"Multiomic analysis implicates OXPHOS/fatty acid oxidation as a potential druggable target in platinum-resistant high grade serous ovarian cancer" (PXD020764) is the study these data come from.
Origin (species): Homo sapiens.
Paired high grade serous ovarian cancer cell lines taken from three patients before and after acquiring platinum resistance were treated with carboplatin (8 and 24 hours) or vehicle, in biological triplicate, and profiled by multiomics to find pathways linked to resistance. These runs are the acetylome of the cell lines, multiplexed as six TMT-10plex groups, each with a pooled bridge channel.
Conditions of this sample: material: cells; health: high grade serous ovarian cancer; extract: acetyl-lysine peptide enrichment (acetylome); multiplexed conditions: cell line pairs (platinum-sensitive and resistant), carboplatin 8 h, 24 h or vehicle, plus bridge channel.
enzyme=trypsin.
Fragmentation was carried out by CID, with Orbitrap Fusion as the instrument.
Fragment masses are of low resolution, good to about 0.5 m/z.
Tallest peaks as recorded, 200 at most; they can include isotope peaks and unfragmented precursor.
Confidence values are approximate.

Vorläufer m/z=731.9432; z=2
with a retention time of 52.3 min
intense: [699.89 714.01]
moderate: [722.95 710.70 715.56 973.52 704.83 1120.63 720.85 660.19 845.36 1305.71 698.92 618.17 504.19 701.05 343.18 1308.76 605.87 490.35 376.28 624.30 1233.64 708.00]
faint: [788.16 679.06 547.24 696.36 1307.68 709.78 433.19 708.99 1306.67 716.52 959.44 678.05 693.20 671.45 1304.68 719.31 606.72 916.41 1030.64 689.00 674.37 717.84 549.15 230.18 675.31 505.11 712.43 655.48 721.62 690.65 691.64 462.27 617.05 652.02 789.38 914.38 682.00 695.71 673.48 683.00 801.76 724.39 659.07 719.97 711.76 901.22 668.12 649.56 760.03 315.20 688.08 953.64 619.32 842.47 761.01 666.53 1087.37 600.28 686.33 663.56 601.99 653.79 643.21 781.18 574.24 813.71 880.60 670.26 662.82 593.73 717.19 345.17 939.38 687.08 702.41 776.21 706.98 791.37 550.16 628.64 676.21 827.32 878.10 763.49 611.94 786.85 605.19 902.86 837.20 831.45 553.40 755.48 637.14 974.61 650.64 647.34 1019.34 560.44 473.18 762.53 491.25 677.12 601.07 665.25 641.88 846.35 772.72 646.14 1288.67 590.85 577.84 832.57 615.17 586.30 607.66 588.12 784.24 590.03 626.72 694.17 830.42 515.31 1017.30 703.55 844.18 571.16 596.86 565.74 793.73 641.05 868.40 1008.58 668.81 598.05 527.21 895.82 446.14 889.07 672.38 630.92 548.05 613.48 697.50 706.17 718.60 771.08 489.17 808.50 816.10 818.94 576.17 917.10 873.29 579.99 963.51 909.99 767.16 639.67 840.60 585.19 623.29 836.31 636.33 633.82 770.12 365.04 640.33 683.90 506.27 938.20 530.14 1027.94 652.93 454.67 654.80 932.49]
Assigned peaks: 376.28 y1, 433.19 y2, 504.19 y3, 674.37 y4, 845.36 y7, 916.41 y8, 973.52 y9, 1120.63 y10, 343.18 b1, 490.35 b2, 547.24 b3, 618.17 b4, 959.44 b8, 1030.64 b9, 600.28 b4-H2O, 315.20 a1, 462.27 a2, 722.95 parent-H2O^2, 491.25 b2 13C, 548.05 b3 13C, 619.32 b4 13C, 846.35 y7 13C, 974.61 y9 13C
Possible sequences:
* [+229.1629]-LFGAGGGK[+42.0106]AGK[+229.1629]	near certain
Modified residues: a TMT 6/10/11-plex tag on the N-terminus, acetylation on K8 and a TMT 6/10/11-plex tag on K11
Molecular formula: C61[13C]8H113N15[15N]2O17
Monoisotopic mass: 1461.8709 Da
Precursor mass error: +0.6 ppm
Share of listed intensity explained: 18%
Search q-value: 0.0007
Protein's organism: Homo sapiens
Neutral mass: 1461.872 Da
Residues whose order the peaks leave open: none